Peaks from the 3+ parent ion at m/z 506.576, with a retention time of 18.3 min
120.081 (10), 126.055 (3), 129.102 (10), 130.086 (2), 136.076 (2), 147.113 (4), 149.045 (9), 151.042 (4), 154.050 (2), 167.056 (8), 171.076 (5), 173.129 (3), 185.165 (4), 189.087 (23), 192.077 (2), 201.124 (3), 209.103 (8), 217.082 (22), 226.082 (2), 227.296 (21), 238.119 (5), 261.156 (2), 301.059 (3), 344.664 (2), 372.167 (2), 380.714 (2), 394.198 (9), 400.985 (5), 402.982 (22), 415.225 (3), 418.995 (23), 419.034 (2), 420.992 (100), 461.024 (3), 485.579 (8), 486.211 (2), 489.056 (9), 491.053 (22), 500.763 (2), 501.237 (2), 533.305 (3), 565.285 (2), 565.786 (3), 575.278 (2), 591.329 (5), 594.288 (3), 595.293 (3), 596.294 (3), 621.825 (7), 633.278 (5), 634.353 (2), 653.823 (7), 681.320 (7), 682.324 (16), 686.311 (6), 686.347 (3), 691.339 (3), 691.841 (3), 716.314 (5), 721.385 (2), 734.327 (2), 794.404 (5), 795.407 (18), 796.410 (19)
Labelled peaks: y1 +K (147.113) | y2 +N (261.156) | y5 +NEA (575.278) | b2 +AH (209.103) | b3 +Y (372.167) | b5 +GG (486.211) | b6 +F (633.278) | b7 +T(-18.01) (716.314) | b13²⁺ (686.311) | y1-H2O (129.102) | y1-NH3 (130.086) | imm(F) (120.081) | imm(Y) (136.076)
Ranking: {"AHYGGFT(-18.01)VQNEANK": "20%", "AHYGGFTVQNE(-18.01)ANK": "5%"}
The peaks do not settle the modification site.
Observed mass: 1516.706 Da

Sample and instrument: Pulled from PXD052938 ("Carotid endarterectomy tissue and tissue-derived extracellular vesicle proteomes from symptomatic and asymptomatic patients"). This sample is of Homo sapiens origin. The proteins underwent trypsin digestion. The peptide ions were fragmented by HCD; the mass spectrometer was Orbitrap Exploris 480.